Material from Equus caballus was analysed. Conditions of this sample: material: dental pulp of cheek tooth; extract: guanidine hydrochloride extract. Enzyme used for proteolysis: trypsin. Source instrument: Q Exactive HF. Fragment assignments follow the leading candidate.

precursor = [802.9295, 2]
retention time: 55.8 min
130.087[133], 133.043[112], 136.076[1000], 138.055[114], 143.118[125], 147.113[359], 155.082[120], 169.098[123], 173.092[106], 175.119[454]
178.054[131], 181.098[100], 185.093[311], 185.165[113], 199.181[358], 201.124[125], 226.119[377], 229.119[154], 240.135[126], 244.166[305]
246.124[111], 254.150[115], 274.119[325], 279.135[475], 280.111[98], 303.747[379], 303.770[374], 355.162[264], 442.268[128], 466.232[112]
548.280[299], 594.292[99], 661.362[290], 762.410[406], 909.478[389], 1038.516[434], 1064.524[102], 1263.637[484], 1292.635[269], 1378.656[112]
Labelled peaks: 147.113 [y1], 466.232 [y4], 594.292 [y5], 1064.524 [y9], 1292.635 [y11], 442.268 [b4], 130.087 [y1-17]
Proposed sequence: ALKEVVEEIQTSMK
Match probability: 90%
Modified residues: none
Precursor error: -2.9 ppm
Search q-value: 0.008
Protein: Cytoskeleton associated protein 4 (CKAP4, F6VUR4)
Location: 271-284
Measured neutral mass: 1603.844 Da
Order taken from the database: A1-K3, V6-I9, T11-M13